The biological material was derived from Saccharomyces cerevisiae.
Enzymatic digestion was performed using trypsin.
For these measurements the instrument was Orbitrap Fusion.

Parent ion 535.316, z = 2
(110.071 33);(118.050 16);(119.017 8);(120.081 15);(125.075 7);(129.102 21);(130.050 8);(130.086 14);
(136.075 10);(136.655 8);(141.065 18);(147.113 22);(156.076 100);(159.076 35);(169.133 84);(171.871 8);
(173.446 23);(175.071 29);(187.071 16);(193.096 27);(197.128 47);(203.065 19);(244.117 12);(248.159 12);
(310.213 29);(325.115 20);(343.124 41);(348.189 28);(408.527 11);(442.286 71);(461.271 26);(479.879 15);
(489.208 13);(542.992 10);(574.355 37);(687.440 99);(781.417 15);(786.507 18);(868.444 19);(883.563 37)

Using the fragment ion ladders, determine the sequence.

Precursor m/z 535.316 at 2+ works out to 1068.617 Da neutral mass.

The y ions, taken from the C-terminus, build up from water plus a proton (19.018):
y1 147.113: +128.095 = K
y3 348.189: +201.076 = possibly N + S (order not shown)
y4 461.271: +113.082 = L/I
y5 574.355: +113.084 = L/I
y6 687.440: +113.085 = L/I
y7 786.507: +99.067 = V
y8 883.563: +97.056 = P
MH+ - last y ion: 186.06 = possibly W, or A + D, or E + G (order not shown)

These singly charged ions give only part of the sequence: [gap 186.06]PVLLL[gap 201.076]K. I and L are not distinguished.

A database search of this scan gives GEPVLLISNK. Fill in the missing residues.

GE accounts for the 186.06 gap (calc. 186.064).
SN accounts for the 201.076 gap (calc. 201.075).
Total: 1068.618 Da calculated, 1068.617 Da from the precursor.

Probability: 99%
Peak assignments: y6 = 687.440, y8++ = 442.286, y8 = 883.563, y5 = 574.355, a2 = 159.076, int PVL = 310.213, y3 = 348.189, y4 = 461.271, y1 = 147.113, y1-H2O = 129.102, y7 = 786.507, b2 = 187.071, y1-NH3 = 130.086